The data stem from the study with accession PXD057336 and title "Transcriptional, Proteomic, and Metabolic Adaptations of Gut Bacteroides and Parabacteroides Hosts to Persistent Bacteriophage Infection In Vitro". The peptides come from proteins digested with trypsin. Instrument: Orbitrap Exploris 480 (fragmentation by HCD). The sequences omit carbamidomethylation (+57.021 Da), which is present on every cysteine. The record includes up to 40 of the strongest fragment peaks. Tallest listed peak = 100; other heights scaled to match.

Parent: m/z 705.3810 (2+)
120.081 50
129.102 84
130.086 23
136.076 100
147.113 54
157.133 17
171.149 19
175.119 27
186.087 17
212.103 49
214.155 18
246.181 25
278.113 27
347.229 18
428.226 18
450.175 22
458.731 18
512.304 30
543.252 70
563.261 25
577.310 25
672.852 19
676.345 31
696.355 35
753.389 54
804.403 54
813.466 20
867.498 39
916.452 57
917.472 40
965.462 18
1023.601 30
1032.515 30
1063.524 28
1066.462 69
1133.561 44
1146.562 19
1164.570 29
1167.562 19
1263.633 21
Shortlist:
- RGVDDPLYFTVK	very likely, 90%
Monoisotopic mass: 1408.7351 Da | Mass error: +8.8 ppm | Explained intensity: 51% | Bonds covered: 7 of 11
Peak annotations: 147.113 y1, 246.181 y2, 347.229 y3, 867.498 y7, 428.226 b4, 543.252 b5, 753.389 b7, 916.452 b8, 458.731 b8++, 1063.524 b9, 1164.570 b10, 1263.633 b11, 129.102 y1-H2O, 130.086 y1-NH3, 1146.562 b10-H2O, 120.081 immonium F, 136.076 immonium Y
Likely co-fragmented peptide: YNTDIQLICDR (2+), giving 175.119 y1, 278.113 b2, 450.175 y3, 563.261 y4, 676.345 y5, 804.403 y6, 1032.515 y8, 1133.561 y9